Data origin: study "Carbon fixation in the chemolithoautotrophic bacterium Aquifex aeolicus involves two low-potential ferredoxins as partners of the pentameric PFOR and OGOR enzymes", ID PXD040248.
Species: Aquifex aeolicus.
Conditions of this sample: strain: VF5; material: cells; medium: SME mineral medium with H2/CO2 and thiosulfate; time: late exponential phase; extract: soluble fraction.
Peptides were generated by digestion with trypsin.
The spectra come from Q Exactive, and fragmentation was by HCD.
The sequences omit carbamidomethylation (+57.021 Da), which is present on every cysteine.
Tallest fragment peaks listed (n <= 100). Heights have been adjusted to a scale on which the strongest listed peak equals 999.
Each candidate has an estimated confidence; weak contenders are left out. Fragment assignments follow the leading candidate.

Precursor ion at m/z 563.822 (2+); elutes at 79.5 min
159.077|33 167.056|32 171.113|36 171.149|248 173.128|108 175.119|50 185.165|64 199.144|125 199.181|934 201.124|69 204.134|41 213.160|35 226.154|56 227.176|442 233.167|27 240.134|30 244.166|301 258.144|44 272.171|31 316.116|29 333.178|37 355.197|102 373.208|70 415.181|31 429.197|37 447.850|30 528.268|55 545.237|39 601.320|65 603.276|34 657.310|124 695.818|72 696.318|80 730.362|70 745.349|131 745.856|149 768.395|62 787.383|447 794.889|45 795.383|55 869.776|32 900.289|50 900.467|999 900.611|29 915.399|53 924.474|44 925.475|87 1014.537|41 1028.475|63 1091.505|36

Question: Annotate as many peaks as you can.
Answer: 244.17 -> y2, 373.21 -> y3, 601.32 -> y5, 730.36 -> y6, 787.38 -> y7, 900.47 -> y8, 227.18 -> b2, 226.15 -> y2-H2O, 355.20 -> y3-H2O, 199.18 -> a2, 171.11 -> internal-LG, 316.12 -> internal-GEE, 415.18 -> internal-GEEV, 429.20 -> internal-LGEE

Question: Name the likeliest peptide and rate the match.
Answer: LILGEEVEPK - 99%

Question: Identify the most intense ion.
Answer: m/z 900.467 is identified as y8, representing the last 8 residues (LGEEVEPK), charge 1+.

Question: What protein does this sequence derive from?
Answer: Glutamate racemase (murI, O66662), residues 237 to 246.

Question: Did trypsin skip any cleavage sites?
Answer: No missed cleavages.